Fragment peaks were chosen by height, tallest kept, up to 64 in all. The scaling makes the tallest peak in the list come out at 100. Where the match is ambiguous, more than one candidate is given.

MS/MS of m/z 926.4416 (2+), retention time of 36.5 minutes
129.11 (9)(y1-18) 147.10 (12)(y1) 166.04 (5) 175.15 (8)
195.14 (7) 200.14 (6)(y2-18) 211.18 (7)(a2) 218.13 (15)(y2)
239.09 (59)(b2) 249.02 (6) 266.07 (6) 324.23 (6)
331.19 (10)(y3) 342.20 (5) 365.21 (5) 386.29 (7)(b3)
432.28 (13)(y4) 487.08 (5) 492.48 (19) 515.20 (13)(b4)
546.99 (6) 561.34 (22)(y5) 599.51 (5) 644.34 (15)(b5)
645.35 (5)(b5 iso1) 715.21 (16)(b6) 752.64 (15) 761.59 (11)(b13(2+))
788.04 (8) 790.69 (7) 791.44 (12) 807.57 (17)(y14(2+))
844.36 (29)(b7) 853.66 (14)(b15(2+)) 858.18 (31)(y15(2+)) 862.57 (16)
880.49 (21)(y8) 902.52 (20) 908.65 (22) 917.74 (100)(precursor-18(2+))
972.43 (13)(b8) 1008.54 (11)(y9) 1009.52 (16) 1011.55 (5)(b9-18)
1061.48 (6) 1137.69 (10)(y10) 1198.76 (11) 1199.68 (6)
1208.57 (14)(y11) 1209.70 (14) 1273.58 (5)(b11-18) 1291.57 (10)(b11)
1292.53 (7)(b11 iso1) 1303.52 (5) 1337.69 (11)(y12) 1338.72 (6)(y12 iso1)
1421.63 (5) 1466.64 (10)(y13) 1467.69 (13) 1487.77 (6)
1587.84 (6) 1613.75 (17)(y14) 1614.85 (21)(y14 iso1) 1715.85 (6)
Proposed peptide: HTFEEAEKGFDETLAK
Match confidence: 99%
Modifications: none; Chemical formula: C82H122N20O29; Precursor mass error: -0.0 ppm; Share of listed intensity explained: 67%; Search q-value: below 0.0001; Protein match: Serine/threonine-protein kinase mTOR (MTOR, P42345); Organism: Homo sapiens; Observed mass: 1850.869 Da; Stretches of unproven order: G9-D11

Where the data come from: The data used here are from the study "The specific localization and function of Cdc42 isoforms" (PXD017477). Sample: Homo sapiens. Sample conditions: strain: HEK; material: cell lysate; extract: GFP-Trap immunoprecipitation, on-bead trypsin/LysC digest; time: 2 days after transfection. Digestion of the proteins employed trypsin. Note that the data were acquired on Orbitrap Fusion with HCD fragmentation. Fragment m/z values are accurate only to about 0.5.